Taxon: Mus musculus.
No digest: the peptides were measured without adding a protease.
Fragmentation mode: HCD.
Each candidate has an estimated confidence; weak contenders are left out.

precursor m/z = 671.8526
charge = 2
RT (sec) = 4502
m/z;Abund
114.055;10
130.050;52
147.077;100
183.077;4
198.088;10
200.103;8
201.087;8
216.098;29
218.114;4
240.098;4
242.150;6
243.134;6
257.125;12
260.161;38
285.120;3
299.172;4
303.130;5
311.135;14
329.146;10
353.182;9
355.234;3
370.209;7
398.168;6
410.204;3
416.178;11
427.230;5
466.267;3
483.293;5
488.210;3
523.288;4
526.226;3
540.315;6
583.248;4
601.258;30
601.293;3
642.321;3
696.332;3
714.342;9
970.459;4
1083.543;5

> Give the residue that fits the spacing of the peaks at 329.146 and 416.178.
Observed difference: 87.032. Matching residue: serine (S). Residue mass: 87.032.

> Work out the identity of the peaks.
147.077 = y(1) +Q, 260.161 = y(2) +L, 114.055 = b(1) +[+42.0106]-A, 201.087 = b(2) +S, 329.146 = b(3) +Q, 416.178 = b(4) +S, 601.258 = b(6) +QG, 714.342 = b(7) +I, 970.459 = b(9) +QQ, 1083.543 = b(10) +L, 130.050 = y(1)-NH3, 242.150 = y(2)-H2O, 243.134 = y(2)-NH3, 355.234 = y(3)-H2O, 483.293 = y(4)-H2O, 183.077 = b(2)-H2O, 311.135 = b(3)-H2O, 398.168 = b(4)-H2O, 526.226 = b(5)-H2O, 583.248 = b(6)-H2O, 696.332 = b(7)-H2O, 198.088 = int. SQ-H2O, 216.098 = int. SQ, 257.125 = int. QQ, 285.120 = int. SQS-H2O, 299.172 = int. QGI, 303.130 = int. SQS, 370.209 = int. IQQ, 427.230 = int. QGIQ

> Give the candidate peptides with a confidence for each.
[+42.0106]-ASQSQGIQQLLQ
Chance of being right: 0.99

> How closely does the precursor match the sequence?
Theoretical m/z 671.8517; mass error +1.3 ppm.

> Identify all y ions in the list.
y1 and y2.

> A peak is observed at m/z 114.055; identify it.
m/z 114.055: b(1), the first residue (A), charge 1+.